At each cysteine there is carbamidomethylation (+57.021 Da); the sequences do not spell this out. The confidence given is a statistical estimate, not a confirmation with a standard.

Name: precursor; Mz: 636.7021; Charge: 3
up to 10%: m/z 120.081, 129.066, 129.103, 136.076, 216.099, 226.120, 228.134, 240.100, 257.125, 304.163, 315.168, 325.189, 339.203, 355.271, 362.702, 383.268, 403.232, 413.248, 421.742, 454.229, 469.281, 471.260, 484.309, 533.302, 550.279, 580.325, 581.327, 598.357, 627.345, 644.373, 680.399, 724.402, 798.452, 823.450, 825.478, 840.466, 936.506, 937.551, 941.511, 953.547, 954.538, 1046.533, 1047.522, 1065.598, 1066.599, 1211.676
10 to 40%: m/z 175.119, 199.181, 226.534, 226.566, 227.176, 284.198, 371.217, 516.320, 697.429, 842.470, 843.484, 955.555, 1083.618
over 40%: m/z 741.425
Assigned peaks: y_1 at 175.119, y_2 at 304.163, y_3 at 403.232, y_4 at 516.320, y_5 at 644.373, y_6 at 741.425, y_6++ at 371.217, y_7 at 842.470, y_7++ at 421.742, y_8 at 955.555, y_9 at 1083.618, y_10 at 1211.676, b_2 at 227.176, b_3 at 284.198, b_4 at 383.268, b_5 at 484.309, b_6 at 598.357, b_7 at 697.429, b_8 at 825.478, b_9 at 953.547, y_5-NH3 at 627.345, y_6-NH3 at 724.402, y_6-NH3++ at 362.702, y_8-H2O at 937.551, y_8-H2O++ at 469.281, y_9-H2O at 1065.598, y_9-NH3 at 1066.599, y_9-H2O++ at 533.302, b_6-NH3 at 581.327, b_7-NH3 at 680.399, b_9-NH3 at 936.506, a_2 at 199.181, a_4 at 355.271, internal-TN at 216.099, internal-PQ at 226.120, internal-VQ at 228.134, internal-QQ at 257.125, internal-VTN at 315.168, internal-PQL at 339.203, internal-QQLT at 471.260
Putative peptide: LLGVTNVQQLTPQLVER
Probability: 0.99
Modifications: none | Theoretical neutral mass: 1907.0840 Da | Error: +0.2 ppm | Explained intensity: 78% | Protein: L-lactate dehydrogenase (cytochrome) (FOMPIDRAFT_1058029, S8FSM8) | Position in protein: 478-494 | Neutral mass: 1907.084 Da | Order not fixed by the main ion series: none

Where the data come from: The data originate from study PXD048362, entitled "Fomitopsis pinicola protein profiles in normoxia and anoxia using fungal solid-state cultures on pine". This sample is of Fomitopsis pinicola origin. Protease: trypsin. The data come from Orbitrap Exploris 480.